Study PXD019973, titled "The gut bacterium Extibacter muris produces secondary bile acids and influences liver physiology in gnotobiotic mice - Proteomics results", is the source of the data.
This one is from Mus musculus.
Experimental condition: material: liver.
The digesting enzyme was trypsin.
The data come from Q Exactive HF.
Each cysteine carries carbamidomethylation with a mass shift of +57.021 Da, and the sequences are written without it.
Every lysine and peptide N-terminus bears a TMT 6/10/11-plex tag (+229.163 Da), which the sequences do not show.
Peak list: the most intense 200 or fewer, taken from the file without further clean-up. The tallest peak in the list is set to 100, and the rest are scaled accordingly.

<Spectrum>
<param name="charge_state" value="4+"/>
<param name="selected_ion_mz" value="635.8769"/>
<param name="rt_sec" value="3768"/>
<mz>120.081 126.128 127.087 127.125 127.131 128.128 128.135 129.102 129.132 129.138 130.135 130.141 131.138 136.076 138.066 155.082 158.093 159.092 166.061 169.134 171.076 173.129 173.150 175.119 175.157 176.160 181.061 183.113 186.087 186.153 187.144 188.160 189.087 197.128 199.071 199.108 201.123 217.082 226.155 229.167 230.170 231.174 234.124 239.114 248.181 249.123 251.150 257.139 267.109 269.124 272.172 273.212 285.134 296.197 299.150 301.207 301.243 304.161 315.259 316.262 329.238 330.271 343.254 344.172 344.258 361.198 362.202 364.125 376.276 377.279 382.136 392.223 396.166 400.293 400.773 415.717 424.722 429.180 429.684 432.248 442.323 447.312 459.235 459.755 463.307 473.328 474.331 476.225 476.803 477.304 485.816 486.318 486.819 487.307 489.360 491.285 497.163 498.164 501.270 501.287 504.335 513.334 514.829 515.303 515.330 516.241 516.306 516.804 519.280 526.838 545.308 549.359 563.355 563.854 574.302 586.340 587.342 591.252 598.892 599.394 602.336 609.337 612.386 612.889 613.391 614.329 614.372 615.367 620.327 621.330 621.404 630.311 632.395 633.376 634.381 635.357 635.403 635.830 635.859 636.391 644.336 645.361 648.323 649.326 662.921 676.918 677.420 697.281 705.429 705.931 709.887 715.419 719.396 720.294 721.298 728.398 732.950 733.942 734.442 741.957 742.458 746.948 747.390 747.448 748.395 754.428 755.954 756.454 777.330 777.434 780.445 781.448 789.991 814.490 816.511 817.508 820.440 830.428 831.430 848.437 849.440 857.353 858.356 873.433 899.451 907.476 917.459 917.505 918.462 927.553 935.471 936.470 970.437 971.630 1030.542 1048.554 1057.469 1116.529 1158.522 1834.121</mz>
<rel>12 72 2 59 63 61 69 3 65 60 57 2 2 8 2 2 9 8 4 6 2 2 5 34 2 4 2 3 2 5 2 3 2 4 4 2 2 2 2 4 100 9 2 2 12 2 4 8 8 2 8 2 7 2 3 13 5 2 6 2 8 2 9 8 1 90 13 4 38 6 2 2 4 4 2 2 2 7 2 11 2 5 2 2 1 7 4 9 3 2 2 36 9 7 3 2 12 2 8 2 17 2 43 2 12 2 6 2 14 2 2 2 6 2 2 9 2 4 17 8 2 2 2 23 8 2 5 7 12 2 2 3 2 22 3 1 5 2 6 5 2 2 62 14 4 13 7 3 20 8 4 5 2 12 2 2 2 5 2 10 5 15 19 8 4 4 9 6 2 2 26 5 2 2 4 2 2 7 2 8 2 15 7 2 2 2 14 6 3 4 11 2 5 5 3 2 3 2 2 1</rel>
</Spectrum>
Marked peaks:
y1	376.276
y2	504.335
y3	633.376
y4	780.445
y5	917.505
b1	329.238
b2	442.323
b3++	400.293
b5	971.630
b5++	486.318
b6++	514.829
b7++	563.355
b8++	612.889
b9++	676.918
b10++	705.429
b11++	755.954
y2-NH3	487.307
y3-H2O	615.367
b11-H2O++	746.948
a1	301.243
imm. F	120.081
intact tag	230.170
reporter ion	126.128
reporter ion	127.125
reporter ion	127.131
reporter ion	128.128
reporter ion	128.135
reporter ion	129.132
reporter ion	129.138
reporter ion	130.135
reporter ion	130.141
reporter ion	131.138
intact tag isotope	231.174
y1 isotope	377.279
b5++ isotope	486.819
b6++ isotope	515.330
b7++ isotope	563.854
b8++ isotope	613.391
y3 isotope	634.381
b9++ isotope	677.420
b10++ isotope	705.931
b11-H2O++ isotope	747.448
b11++ isotope	756.454
y4 isotope	781.448
Interpretation: VLKGDGPVQGTIHFEQK
Conf.: 99%
Modified residues: only the fixed ones
Molecular formula: C107[13C]12H193N26[15N]3O31
Monoisotopic mass: 2539.4731 Da
Cleavages seen: 15 of 16
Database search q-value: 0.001
Neutral mass: 2539.478 Da
Residues the ladder does not order: G4-D5